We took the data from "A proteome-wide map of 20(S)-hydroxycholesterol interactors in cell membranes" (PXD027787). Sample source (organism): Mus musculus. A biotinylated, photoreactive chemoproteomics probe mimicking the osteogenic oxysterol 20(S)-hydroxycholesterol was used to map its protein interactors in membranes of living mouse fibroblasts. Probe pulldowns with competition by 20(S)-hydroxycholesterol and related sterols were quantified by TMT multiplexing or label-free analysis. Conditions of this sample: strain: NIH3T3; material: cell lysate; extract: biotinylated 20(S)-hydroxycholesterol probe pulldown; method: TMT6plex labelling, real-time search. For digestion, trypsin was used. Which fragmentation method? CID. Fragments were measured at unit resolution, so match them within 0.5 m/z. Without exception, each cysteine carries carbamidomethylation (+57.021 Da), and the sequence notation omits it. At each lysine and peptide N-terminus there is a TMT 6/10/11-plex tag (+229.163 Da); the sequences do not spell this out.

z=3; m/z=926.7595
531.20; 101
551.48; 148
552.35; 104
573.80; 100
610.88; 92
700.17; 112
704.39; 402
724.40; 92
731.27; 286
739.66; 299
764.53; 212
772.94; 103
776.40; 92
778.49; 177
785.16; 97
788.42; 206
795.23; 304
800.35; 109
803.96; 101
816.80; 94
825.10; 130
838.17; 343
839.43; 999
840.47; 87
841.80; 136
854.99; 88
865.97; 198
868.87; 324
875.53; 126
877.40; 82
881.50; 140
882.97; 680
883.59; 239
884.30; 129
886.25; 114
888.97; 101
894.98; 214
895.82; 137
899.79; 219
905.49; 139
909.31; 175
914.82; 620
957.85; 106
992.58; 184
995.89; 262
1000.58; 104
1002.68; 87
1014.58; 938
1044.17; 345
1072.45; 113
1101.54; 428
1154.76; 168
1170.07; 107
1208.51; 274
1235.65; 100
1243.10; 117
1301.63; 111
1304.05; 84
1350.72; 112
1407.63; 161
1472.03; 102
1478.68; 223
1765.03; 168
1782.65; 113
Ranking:
  YQNLENDEDGAQASPEPDGGVSTR | 90%
Formula: C111[13C]4H177N32[15N]O47 | Precursor error: -0.4 ppm | Cleavages seen: 12 of 23 | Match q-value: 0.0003 | From protein: Transmembrane protein 134 (Tmem134, Q8R0J4) | Protein positions: 57-80 | Observed mass: 2777.257 Da
What each peak is:
ion	m/z
y_8	788.42
y_10	1014.58
y_11	1101.54
y_11++	551.48
y_21++	1072.45
b_5	877.40
b_8	1235.65
b_9	1350.72
b_10	1407.63
b_10++	704.39
b_11	1478.68
b_12++	803.96
b_13++	839.43
b_14++	882.97
b_16++	995.89
b_17++	1044.17
b_21++	1208.51
b_12-H2O++	795.23
b_22-H2O++	1243.10